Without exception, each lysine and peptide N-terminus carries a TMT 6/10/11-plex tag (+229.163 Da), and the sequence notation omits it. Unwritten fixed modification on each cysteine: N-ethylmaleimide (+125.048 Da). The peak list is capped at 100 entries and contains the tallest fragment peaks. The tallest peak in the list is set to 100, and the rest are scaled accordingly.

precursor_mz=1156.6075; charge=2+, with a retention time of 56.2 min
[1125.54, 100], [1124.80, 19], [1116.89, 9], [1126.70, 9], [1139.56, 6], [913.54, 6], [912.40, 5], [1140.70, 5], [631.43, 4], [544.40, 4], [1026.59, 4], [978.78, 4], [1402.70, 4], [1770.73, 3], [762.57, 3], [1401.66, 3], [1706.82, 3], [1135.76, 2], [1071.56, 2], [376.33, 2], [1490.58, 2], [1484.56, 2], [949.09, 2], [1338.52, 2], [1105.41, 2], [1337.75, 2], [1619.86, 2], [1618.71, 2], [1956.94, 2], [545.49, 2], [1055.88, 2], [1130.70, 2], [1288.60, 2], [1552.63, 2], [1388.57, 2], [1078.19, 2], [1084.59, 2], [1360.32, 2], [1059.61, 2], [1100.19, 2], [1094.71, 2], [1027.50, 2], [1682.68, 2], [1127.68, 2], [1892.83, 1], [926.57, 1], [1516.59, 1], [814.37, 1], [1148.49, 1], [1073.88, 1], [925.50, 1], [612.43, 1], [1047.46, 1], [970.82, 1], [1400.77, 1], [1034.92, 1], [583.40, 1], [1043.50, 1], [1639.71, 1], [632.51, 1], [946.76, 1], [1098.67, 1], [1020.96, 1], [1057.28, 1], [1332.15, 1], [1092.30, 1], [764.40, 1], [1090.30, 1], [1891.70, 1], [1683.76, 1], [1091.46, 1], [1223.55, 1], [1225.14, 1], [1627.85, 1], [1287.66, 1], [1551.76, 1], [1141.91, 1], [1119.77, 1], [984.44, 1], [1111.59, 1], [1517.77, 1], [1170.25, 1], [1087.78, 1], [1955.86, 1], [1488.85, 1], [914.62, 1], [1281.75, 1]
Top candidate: GAPGVSVDM[+15.9949]NITYMSPAK
Confidence: 90%
Other candidates: n/a
Modified residues: oxidation on M9
Formula: C95[13C]8H168N22[15N]2O31S2
Mass error: +2.0 ppm
Bonds covered: 7 of 17
Protein: Acyl-coenzyme A thioesterase 13 (Acot13, Q9CQR4)
Protein's organism: Mus musculus
Neutral mass: 2311.200 Da
Interpreted peaks:
m/z 376.33: y1
m/z 544.40: y3
m/z 545.49: y3 isotope
m/z 631.43: y4
m/z 632.51: y4 isotope
m/z 762.57: y5
m/z 912.40: b8
m/z 1026.59: y7
m/z 1027.50: y7 isotope
m/z 1139.56: y8
m/z 1140.70: y8 isotope

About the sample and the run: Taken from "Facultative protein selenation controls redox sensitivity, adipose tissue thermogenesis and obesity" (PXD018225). Biological source: Mus musculus. Digestion protease: trypsin. Which instrument and fragmentation? LTQ Orbitrap Velos and CID. Low-resolution MS/MS; allow 0.5 m/z on fragment masses.